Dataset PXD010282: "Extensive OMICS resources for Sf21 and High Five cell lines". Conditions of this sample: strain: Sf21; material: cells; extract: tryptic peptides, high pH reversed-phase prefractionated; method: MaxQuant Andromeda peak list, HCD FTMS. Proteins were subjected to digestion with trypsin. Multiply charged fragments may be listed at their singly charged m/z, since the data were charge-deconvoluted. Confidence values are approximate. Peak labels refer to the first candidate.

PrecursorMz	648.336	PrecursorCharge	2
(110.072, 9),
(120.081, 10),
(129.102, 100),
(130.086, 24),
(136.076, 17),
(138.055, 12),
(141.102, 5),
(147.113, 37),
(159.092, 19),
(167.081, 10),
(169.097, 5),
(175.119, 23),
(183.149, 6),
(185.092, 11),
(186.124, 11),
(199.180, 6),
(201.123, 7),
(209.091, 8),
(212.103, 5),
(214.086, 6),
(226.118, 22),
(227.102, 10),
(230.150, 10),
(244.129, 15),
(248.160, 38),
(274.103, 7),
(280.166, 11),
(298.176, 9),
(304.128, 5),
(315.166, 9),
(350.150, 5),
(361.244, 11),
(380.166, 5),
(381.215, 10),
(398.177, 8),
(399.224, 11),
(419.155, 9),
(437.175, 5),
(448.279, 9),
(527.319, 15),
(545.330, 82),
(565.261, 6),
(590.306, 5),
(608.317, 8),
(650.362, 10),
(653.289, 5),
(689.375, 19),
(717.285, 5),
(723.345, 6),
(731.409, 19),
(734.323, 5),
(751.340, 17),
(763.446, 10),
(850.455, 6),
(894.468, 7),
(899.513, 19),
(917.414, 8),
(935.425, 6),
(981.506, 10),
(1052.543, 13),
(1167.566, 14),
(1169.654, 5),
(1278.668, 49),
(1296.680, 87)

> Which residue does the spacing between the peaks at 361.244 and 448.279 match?
A gap of 87.035 fits serine (S), residue mass 87.032.

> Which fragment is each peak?
147.113 (y1), 248.160 (y2), 361.244 (y3), 448.279 (y4), 545.330 (y5), 731.409 (y6), 894.468 (y7), 981.506 (y8), 1052.543 (y9), 1167.566 (y10), 244.129 (b2), 315.166 (b3), 565.261 (b5), 751.340 (b6), 935.425 (b8), 129.102 (y1-H2O), 130.086 (y1-NH3), 230.150 (y2-H2O), 527.319 (y5-H2O), 226.118 (b2-H2O), 227.102 (b2-NH3), 917.414 (b8-H2O), 723.345 (a6), 167.081 (PS-H2O internal), 185.092 (PS internal), 201.123 (SL internal), 274.103 (DAS internal), 280.166 (PSL-H2O internal), 298.176 (PSL internal), 350.150 (YW internal), 399.224 (PSLT internal), 136.076 (imm Y), 159.092 (imm W)

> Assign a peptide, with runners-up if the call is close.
{"KDASYWPSLTK": "near certain"}

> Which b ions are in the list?
b2, b3, b5, b6 and b8.

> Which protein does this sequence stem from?
SFRICE_021755 (LOC118269919, A0A2H1WE07, Spodoptera frugiperda), residues 86 to 96.